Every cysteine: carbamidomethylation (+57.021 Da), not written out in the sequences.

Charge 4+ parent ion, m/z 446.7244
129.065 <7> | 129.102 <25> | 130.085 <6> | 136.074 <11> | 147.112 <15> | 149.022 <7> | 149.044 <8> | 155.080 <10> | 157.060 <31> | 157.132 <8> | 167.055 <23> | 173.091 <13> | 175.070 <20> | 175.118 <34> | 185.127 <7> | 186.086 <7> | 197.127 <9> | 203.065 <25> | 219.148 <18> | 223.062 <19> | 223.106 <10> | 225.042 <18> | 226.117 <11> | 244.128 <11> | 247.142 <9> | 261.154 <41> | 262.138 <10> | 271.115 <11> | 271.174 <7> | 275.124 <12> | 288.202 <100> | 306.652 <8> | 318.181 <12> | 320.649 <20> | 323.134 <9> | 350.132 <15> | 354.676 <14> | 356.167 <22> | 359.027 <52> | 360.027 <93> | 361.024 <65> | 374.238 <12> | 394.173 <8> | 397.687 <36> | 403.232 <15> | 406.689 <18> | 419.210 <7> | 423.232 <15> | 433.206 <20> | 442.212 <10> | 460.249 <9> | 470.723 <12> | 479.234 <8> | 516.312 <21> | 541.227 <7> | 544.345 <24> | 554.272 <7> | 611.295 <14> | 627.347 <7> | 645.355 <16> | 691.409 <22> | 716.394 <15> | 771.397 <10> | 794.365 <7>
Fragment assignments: y_1 +R 175.118, y_2 +I 288.202, y_3 +D 403.232, y_4 +I 516.312, y_5 +E 645.355, y_6 +A 716.394, b_2 +HH 275.124, b_4 +HE 541.227, b_4²⁺ 271.115, b_5²⁺ +V 320.649, b_6²⁺ +A 356.167, b_7²⁺ +T 406.689, b_8²⁺ +A 442.212, b_9²⁺ +G 470.723, y_2-NH3 271.174, y_5-H2O 627.347, b_3-H2O 394.173, b_7-H2O 794.365, b_7-H2O²⁺ 397.687, b_8-H2O²⁺ 433.206, int. ATA-H2O 226.117, int. ATA 244.128
First choice: HHHEVATAGQAEIDIR
Probability: 0.99
Not ruled out: none found
PTMs: none; Formula: C75H118N26O25; Mass error: -4.3 ppm; Matched intensity: 36%; Cleavages seen: 13 of 15; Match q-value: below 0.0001; Protein match: Glutamine synthetase (glnA, A0A0K2G9R8); Precursor neutral mass: 1782.868 Da; Stretches of unproven order: H3-E4

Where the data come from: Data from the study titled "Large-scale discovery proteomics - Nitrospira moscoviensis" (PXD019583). Sample from Nitrospira moscoviensis. The sample: run type: fraction series; strain: M-1; genome: NZ_CP011801.1; material: cells; medium: NOB mineral salts medium with nitrite; setting: membrane bioreactor, steady state; extract: soluble protein fraction, high pH reversed-phase fractionated; fraction: high pH fraction 8. The protein sample was treated with trypsin for digestion. Mass spectrometer used: Q Exactive.